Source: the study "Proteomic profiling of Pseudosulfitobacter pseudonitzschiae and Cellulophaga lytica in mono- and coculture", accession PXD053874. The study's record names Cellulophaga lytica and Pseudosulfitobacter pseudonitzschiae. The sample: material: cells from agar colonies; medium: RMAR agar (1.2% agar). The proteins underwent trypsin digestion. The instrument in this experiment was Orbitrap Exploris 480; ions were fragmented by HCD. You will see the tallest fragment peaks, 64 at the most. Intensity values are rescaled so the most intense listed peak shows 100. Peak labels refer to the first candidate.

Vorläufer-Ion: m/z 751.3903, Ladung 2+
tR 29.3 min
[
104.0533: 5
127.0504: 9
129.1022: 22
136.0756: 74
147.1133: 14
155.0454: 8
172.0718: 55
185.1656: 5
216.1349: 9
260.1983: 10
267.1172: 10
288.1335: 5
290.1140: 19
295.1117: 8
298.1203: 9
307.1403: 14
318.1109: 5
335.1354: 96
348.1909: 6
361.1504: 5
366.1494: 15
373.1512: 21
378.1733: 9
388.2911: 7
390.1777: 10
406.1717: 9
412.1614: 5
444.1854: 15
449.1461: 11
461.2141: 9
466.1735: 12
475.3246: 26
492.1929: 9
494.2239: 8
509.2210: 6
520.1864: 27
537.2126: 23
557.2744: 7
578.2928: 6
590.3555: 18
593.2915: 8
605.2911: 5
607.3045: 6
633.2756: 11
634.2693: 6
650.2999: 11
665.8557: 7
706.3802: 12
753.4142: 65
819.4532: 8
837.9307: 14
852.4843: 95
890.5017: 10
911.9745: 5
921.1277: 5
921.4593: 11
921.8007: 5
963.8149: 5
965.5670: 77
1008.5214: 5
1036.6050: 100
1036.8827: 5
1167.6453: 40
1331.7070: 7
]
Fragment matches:
ion	m/z
y1	147.1133
y2	260.1983
y3	388.2911
y4	475.3246
y5	590.3555
y6	753.4142
y7	852.4843
y8	965.5670
y9	1036.6050
y10	1167.6453
y11^2+	665.8557
b2	172.0718
b3	335.1354
b4	466.1735
b5	537.2126
b6	650.2999
y1-18	129.1022
b2-17	155.0454
b3-17	318.1109
b4-17	449.1461
b5-17	520.1864
b6-17	633.2756
a3	307.1403
a5	509.2210
int(SK)	216.1349
int(YM-28)	267.1172
int(YM)	295.1117
int(YMA)	366.1494
int(YDSK)	494.2239
immonium M	104.0533
immonium Y	136.0756
Putative peptide: GNYMAIVYDSKLK
Posterior probability: 99%
PTMs: none
Chemical formula: C68H108N16O20S
Calculated monoisotopic mass: 1500.7647 Da
Intensity explained: 76%
Backbone bonds with an ion: 11 of 12
Measured neutral mass: 1500.766 Da